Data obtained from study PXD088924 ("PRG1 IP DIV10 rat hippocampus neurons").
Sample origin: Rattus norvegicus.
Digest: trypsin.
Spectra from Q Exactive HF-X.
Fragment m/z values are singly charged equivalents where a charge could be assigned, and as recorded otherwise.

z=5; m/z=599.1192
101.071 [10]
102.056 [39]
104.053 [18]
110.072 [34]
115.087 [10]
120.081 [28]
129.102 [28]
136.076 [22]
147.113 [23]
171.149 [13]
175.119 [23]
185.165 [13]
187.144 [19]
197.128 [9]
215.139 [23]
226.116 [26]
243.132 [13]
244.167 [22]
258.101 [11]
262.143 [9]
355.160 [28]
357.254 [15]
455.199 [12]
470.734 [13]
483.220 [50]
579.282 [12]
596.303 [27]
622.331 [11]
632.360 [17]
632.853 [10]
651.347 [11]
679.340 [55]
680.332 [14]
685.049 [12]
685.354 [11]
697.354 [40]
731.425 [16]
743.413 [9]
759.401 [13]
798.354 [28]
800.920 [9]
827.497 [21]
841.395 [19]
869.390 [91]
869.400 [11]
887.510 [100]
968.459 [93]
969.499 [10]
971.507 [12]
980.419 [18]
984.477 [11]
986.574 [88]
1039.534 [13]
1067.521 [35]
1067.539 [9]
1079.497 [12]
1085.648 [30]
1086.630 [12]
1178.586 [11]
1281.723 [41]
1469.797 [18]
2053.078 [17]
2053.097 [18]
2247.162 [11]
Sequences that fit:
- PQEQLTLEPYERDHAVVVGVYRPAPK [fairly confident, 90%]
Mods: none
Theoretical neutral mass: 2990.5614 Da
Precursor error: -0.6 ppm
Protein match: RCG32973 (Fbll1, A6HDI9)
Location: 295-320
Fragment ions:
m/z 147.113: y1
m/z 244.167: y2
m/z 731.425: y6
m/z 887.510: y8
m/z 986.574: y9
m/z 1085.648: y10
m/z 2053.097: y18
m/z 685.049: y18(3+)
m/z 226.116: b2
m/z 355.160: b3
m/z 483.220: b4
m/z 596.303: b5
m/z 697.354: b6
m/z 129.102: y1-H2O
m/z 579.282: b5-NH3
m/z 679.340: b6-H2O
m/z 680.332: b6-NH3
m/z 187.144: LT-CO internal
m/z 197.128: LT-H2O internal
m/z 215.139: LT internal
m/z 243.132: LE internal
m/z 798.354: PYERDH internal
m/z 101.071: imm(Q)
m/z 102.056: imm(E)
m/z 110.072: imm(H)
m/z 136.076: imm(Y)